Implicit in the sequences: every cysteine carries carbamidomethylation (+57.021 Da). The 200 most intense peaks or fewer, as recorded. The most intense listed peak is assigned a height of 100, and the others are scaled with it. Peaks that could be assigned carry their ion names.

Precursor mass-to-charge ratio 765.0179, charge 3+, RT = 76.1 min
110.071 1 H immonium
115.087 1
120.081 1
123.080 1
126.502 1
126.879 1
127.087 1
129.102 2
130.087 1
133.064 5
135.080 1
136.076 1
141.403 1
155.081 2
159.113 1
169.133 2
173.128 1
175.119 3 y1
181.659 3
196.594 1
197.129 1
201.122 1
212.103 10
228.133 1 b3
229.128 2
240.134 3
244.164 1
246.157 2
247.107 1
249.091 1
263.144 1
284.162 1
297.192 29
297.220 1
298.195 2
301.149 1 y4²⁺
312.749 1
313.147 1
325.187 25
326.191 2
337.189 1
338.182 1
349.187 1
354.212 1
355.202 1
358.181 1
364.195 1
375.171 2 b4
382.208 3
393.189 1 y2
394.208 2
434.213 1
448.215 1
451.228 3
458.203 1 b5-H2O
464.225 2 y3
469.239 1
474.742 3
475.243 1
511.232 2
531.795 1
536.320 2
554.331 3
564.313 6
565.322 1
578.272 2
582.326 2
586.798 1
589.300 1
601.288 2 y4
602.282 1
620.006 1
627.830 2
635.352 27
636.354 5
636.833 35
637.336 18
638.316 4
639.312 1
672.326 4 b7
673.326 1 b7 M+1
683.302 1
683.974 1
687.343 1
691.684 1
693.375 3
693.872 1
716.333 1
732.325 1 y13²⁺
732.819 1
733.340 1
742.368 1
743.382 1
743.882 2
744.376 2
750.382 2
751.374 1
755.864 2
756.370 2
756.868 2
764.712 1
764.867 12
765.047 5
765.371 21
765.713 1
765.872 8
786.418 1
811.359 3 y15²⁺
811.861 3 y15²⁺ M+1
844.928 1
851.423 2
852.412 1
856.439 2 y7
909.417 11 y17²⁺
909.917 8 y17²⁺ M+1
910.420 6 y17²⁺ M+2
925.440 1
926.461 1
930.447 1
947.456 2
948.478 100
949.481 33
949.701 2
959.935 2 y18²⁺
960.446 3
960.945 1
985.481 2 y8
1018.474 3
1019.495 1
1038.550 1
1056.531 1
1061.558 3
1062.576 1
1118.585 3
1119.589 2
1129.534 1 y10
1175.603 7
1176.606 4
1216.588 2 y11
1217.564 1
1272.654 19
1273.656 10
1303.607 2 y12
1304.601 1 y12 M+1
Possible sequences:
1. AGVM[+15.9949]TPVSACSSGSEAIAHAW[+31.9898]R (prob. 40%)

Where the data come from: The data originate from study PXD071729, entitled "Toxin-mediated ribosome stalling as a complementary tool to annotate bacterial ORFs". In terms of species, the sample is from Mycobacterium tuberculosis H37Rv. Proteins were digested with trypsin. Source instrument: Orbitrap Eclipse.